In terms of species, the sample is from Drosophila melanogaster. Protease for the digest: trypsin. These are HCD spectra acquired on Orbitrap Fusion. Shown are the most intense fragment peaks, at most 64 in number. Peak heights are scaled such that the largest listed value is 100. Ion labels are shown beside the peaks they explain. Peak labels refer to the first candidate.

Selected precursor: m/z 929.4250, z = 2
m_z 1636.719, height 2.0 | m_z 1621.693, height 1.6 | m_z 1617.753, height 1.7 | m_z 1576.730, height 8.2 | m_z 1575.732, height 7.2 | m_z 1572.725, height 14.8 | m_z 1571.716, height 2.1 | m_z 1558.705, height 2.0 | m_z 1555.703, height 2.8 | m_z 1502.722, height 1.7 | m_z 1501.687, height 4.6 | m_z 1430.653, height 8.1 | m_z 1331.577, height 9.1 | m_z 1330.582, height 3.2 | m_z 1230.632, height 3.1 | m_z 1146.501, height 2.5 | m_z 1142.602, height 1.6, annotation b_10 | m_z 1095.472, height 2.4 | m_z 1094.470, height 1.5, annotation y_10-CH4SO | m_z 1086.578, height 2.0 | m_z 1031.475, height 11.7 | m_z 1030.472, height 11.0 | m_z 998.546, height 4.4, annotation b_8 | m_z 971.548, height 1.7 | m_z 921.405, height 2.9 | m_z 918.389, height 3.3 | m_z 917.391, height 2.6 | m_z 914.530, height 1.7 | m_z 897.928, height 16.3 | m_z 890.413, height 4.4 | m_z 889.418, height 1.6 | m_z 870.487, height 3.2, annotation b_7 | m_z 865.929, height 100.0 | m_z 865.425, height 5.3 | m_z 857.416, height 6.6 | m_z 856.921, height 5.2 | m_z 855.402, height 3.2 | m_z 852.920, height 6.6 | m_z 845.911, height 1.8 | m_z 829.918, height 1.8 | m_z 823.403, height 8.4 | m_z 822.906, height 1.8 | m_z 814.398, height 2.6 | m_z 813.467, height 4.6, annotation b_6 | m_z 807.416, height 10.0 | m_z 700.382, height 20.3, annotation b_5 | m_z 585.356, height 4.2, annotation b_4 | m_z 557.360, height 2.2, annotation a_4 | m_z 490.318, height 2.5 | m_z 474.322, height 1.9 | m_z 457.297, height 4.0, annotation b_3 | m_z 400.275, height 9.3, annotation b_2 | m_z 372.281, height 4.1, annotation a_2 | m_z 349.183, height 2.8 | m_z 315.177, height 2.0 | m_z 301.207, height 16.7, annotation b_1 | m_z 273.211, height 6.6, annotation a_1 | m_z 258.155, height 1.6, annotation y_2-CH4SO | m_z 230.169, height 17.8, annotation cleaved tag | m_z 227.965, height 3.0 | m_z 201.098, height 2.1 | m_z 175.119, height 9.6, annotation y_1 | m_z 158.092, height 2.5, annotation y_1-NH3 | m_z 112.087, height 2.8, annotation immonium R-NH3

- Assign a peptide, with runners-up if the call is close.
  1) [TMT6plex]-AVGQDLGQSGSC[Carbamidomethyl]M[Oxidation]M[Oxidation]R | 0.99

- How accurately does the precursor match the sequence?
  The theoretical value, m/z 929.4264, yields a relative error of -1.5 ppm.

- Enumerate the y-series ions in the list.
  y1.

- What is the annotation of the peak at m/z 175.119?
  m/z 175.119 = y_1; the last residue (R), charge 1+.